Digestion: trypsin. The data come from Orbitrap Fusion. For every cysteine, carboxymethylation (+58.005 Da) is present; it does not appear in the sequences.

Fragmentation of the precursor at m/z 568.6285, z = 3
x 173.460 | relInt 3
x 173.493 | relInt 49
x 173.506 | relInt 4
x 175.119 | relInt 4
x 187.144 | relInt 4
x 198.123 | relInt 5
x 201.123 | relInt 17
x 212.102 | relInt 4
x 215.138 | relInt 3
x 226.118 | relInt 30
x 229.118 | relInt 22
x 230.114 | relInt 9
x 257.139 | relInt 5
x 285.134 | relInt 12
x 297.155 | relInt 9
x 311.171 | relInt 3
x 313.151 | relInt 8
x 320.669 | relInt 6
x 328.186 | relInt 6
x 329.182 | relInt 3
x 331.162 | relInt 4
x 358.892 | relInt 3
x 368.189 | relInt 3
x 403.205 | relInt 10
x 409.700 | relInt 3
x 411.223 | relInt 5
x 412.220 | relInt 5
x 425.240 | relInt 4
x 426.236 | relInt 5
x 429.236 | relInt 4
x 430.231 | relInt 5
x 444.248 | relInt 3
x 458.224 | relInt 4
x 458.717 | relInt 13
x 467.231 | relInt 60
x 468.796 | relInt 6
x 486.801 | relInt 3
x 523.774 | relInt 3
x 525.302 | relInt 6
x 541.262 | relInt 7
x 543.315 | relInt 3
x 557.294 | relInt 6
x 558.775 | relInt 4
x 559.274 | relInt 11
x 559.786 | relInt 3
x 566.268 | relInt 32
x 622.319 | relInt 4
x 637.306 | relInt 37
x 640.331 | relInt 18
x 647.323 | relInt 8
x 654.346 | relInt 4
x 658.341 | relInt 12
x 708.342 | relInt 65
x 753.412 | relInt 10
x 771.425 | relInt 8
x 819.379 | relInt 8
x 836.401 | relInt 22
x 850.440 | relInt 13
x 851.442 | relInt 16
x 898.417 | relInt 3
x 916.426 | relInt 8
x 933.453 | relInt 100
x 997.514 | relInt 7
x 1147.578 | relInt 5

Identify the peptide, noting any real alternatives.
VEVTQTLPQAAYNNR [almost certain]

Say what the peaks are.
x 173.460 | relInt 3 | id unknown
x 173.493 | relInt 49 | id unknown
x 173.506 | relInt 4 | id unknown
x 175.119 | relInt 4 | id y(1)+
x 187.144 | relInt 4 | id TL-CO internal
x 198.123 | relInt 5 | id PQ-CO internal
x 201.123 | relInt 17 | id a(2)+
x 212.102 | relInt 4 | id TQ-H2O internal
x 215.138 | relInt 3 | id TL internal
x 226.118 | relInt 30 | id PQ internal
x 229.118 | relInt 22 | id b(2)+
x 230.114 | relInt 9 | id TQ internal
x 257.139 | relInt 5 | id unknown
x 285.134 | relInt 12 | id unknown
x 297.155 | relInt 9 | id PQA internal
x 311.171 | relInt 3 | id VTQ-H2O internal
x 313.151 | relInt 8 | id TQT-H2O internal
x 320.669 | relInt 6 | id unknown
x 328.186 | relInt 6 | id b(3)+
x 329.182 | relInt 3 | id VTQ internal
x 331.162 | relInt 4 | id TQT internal
x 358.892 | relInt 3 | id unknown
x 368.189 | relInt 3 | id unknown
x 403.205 | relInt 10 | id y(3)+
x 409.700 | relInt 3 | id unknown
x 411.223 | relInt 5 | id b(4)-H2O+
x 412.220 | relInt 5 | id unknown
x 425.240 | relInt 4 | id unknown
x 426.236 | relInt 5 | id unknown
x 429.236 | relInt 4 | id b(4)+
x 430.231 | relInt 5 | id VTQT internal
x 444.248 | relInt 3 | id TQTL internal
x 458.224 | relInt 4 | id EVTQ internal
x 458.717 | relInt 13 | id y(8)-NH3++
x 467.231 | relInt 60 | id y(8)++
x 468.796 | relInt 6 | id unknown
x 486.801 | relInt 3 | id unknown
x 523.774 | relInt 3 | id y(9)++
x 525.302 | relInt 6 | id unknown
x 541.262 | relInt 7 | id unknown
x 543.315 | relInt 3 | id unknown
x 557.294 | relInt 6 | id b(5)+
x 558.775 | relInt 4 | id unknown
x 559.274 | relInt 11 | id unknown
x 559.786 | relInt 3 | id unknown
x 566.268 | relInt 32 | id y(4)+
x 622.319 | relInt 4 | id unknown
x 637.306 | relInt 37 | id y(5)+
x 640.331 | relInt 18 | id b(6)-H2O+
x 647.323 | relInt 8 | id unknown
x 654.346 | relInt 4 | id unknown
x 658.341 | relInt 12 | id b(6)+
x 708.342 | relInt 65 | id y(6)+
x 753.412 | relInt 10 | id b(7)-H2O+
x 771.425 | relInt 8 | id b(7)+
x 819.379 | relInt 8 | id y(7)-NH3+
x 836.401 | relInt 22 | id y(7)+
x 850.440 | relInt 13 | id unknown
x 851.442 | relInt 16 | id unknown
x 898.417 | relInt 3 | id unknown
x 916.426 | relInt 8 | id y(8)-NH3+
x 933.453 | relInt 100 | id y(8)+
x 997.514 | relInt 7 | id unknown
x 1147.578 | relInt 5 | id y(10)+

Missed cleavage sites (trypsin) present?
No.

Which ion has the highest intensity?
m/z 933.453 is y(8)+: the last 8 residues (PQAAYNNR), charge 1+.

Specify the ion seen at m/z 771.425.
That's b(7)+ at m/z 771.425, in other words the first 7 residues (VEVTQTL), charge 1+.